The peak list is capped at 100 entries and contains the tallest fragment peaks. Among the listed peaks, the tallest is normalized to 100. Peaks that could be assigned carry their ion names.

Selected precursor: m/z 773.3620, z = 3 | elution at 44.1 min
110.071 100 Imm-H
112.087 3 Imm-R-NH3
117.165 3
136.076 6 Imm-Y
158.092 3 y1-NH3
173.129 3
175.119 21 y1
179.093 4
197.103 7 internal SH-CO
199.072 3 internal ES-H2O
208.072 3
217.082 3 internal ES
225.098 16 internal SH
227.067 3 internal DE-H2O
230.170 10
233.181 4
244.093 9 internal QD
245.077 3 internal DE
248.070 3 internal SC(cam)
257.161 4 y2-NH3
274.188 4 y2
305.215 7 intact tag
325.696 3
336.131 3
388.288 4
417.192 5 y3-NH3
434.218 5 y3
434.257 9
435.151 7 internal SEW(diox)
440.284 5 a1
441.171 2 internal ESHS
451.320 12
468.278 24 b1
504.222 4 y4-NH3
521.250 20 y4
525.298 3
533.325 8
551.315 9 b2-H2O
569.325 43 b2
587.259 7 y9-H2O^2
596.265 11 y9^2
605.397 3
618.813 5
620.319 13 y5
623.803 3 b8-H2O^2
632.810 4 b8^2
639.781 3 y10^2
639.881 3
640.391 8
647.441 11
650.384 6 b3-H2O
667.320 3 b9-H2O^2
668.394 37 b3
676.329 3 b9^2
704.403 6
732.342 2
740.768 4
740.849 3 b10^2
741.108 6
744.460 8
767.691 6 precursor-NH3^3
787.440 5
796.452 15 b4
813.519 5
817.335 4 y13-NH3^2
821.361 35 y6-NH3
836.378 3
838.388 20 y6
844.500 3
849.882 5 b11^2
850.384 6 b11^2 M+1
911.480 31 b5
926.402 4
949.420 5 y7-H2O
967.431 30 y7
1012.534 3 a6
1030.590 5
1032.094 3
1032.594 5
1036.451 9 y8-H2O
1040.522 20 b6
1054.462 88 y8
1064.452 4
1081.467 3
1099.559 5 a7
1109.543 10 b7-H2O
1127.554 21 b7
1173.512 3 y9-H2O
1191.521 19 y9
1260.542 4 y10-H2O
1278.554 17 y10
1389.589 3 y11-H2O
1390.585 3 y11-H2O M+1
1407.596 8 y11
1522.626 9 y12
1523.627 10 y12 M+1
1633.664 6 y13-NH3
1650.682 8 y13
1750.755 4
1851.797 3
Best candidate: (tmtpro)-YTVQDESHSEW(diox)VSC(cam)VR (confidence 90%)
Formula: C92[13C]7H149N25[15N]2O35S
Calculated monoisotopic mass: 2317.0606 Da
Bonds covered: 15 of 15
From protein: Small ribosomal subunit protein RACK1 (RACK1, P63244)
Residues: 140-155
Taxon: Homo sapiens
Order taken from the database: none

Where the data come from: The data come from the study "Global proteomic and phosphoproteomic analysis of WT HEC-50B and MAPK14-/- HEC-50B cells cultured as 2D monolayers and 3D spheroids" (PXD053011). organism=Homo sapiens. Cleavage enzyme: trypsin. MS/MS on Orbitrap Exploris 480, fragmentation by HCD.